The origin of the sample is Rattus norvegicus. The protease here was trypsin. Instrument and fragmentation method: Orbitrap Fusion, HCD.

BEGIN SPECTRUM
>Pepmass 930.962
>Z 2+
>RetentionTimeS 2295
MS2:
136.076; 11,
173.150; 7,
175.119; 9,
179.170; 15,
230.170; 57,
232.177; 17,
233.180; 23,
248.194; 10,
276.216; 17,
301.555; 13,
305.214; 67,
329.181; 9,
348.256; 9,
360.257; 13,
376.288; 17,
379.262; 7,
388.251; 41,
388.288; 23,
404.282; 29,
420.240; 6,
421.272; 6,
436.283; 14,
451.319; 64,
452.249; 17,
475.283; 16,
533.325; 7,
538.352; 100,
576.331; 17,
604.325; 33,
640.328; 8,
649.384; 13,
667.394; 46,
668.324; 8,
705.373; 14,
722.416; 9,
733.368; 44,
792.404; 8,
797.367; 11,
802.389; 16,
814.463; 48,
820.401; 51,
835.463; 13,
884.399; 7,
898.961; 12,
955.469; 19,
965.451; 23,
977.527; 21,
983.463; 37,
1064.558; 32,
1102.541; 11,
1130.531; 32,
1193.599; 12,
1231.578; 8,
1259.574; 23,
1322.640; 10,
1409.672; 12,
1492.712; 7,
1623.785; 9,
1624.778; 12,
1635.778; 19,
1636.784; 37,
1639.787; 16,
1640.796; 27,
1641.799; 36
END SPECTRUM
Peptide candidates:
1) [+304.2071]-M[+15.9949]SEESYFESK[+304.2071]	0.99
Modifications: a TMTpro tag on the N-terminus, oxidation on M1 and a TMTpro tag on K10 | Formula: C69[13C]14H127N13[15N]4O28S | Explained intensity: 53% | Backbone bonds with an ion: 9 of 9 | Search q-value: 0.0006 | Precursor neutral mass: 1859.909 Da | Order not shown by the fragments: none
Fragment annotation: 136.076 (Y immonium), 305.214 (intact tag), 451.319 (y1), 452.249 (b1), 475.283 (b2-CH4SO), 538.352 (y2), 604.325 (b3-CH4SO), 640.328 (a3), 649.384 (y3-H2O), 667.394 (y3), 668.324 (b3), 733.368 (b4-CH4SO), 797.367 (b4), 814.463 (y4), 820.401 (b5-CH4SO), 884.399 (b5), 898.961 (precursor-CH4SO++), 977.527 (y5), 983.463 (b6-CH4SO), 1064.558 (y6), 1130.531 (b7-CH4SO), 1193.599 (y7), 1259.574 (b8-CH4SO), 1322.640 (y8), 1409.672 (y9)